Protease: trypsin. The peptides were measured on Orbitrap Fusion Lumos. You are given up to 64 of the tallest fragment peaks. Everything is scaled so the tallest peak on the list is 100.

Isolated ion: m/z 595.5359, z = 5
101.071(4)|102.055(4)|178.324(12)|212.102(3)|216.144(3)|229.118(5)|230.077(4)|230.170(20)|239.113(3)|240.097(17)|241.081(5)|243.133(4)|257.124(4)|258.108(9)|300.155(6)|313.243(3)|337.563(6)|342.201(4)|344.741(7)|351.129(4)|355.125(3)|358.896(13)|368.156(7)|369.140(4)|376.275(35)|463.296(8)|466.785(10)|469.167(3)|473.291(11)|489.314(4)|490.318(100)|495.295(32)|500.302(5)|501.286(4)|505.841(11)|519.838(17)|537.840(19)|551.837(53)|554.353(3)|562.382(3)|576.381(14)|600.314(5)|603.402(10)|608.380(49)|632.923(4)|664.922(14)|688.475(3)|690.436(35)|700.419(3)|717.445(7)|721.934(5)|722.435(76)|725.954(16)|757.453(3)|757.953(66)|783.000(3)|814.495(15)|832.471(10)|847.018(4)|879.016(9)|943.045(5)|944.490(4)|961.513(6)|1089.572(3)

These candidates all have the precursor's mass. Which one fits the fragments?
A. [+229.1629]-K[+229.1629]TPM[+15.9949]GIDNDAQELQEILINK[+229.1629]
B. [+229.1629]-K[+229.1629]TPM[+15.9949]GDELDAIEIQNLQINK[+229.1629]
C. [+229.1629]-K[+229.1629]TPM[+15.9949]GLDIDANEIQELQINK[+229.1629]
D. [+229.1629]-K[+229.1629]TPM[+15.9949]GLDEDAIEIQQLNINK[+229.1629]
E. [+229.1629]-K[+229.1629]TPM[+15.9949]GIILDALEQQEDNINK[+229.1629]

Candidate E. Count the b and y ions that match: 9 for A, 7 for B, 8 for C, 9 for D and 19 for E.

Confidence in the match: 99%
Fragment matches:
376.275  y1 +K[+229.1629]
490.318  y2 +N
603.402  y3 +I
717.445  y4 +N
832.471  y5 +D
961.513  y6 +E
1089.572  y7 +Q
688.475  b2 +[+229.1629]-K[+229.1629]T
344.741  b2++
466.785  b4++ +PM[+15.9949]
495.295  b5++ +G
551.837  b6++ +I
608.380  b7++ +I
664.922  b8++ +L
722.435  b9++ +D
757.953  b10++ +A
814.495  b11++ +L
879.016  b12++ +E
943.045  b13++ +Q
473.291  y2-NH3
700.419  y4-NH3
944.490  y6-NH3
600.314  y8-H2O++
229.118  LD internal
230.077  DN internal
240.097  EQ-H2O internal
243.133  LE internal
257.124  QQ internal
258.108  EQ internal
300.155  LDA internal
342.201  ILD internal
101.071  imm. Q
102.055  imm. E
230.170  intact tag